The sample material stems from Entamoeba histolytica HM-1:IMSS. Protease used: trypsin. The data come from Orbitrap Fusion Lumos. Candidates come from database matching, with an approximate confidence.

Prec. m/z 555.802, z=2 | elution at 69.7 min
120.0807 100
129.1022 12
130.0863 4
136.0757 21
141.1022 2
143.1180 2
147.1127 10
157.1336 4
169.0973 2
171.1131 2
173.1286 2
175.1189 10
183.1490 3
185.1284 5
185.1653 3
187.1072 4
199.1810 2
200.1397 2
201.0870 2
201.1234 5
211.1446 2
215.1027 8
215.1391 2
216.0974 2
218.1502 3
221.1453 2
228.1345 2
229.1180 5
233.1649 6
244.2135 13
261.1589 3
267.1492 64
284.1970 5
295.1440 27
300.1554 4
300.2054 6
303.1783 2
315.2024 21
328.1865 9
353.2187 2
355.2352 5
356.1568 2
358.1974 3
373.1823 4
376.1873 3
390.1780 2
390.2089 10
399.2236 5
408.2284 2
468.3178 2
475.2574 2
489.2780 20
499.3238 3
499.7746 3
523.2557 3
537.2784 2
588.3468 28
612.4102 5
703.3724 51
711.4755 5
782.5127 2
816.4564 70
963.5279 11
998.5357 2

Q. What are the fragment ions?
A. 120.08 imm F; 816.46 y7; 267.15 a2; 703.37 y6; 588.35 y5; 295.14 b2; 489.28 y4; 963.53 y8; 390.21 y3; 175.12 y1; 233.16 internal-FL-CO; 201.12 internal-LD-CO; 229.12 internal-LD; 187.11 internal-VS; 373.18 y3-NH3; 376.19 internal-FLD; 261.16 internal-FL; 523.26 b4; 169.10 internal-VS-H2O; 216.10 internal-SQ; 408.23 b3; 303.18 y2; 475.26 internal-FLDV

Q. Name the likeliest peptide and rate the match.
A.
1. FFLDVVSQR, very strong
Further peaks fit a co-eluting peptide: VDLAVIAIPAK [z=2] - 147.11 y1; 215.10 b2; 218.15 y2; 315.20 y3; 328.19 b3; 399.22 b4; 499.32 y5; 612.41 y6; 711.48 y7; 782.51 y8